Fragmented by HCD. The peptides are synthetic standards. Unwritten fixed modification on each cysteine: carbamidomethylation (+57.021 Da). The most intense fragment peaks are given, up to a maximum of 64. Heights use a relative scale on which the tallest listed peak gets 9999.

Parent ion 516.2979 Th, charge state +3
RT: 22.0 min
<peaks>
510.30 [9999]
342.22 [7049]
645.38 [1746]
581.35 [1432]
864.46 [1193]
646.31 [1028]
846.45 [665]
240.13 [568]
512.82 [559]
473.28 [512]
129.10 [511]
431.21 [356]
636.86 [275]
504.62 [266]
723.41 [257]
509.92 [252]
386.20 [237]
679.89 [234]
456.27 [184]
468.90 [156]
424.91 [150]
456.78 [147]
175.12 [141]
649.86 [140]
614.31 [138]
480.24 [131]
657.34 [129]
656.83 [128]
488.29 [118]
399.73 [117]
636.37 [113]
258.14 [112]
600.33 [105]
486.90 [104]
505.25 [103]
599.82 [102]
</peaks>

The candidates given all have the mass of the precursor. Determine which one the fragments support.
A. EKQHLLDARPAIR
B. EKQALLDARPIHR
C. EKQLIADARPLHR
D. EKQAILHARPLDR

A.

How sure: almost certain
Annotation: 510.30 -> precursor-H2O(3+), 342.22 -> y6(2+), 645.38 -> y11(2+), 581.35 -> y10(2+), 864.46 -> b7, 846.45 -> b7-H2O, 240.13 -> b2-H2O, 512.82 -> y9(2+), 473.28 -> y12(3+), 636.86 -> y11-NH3(2+), 386.20 -> b3, 175.12 -> y1, 399.73 -> y7(2+), 636.37 -> y11-H2O(2+), 258.14 -> b2, 505.25 -> b4-H2O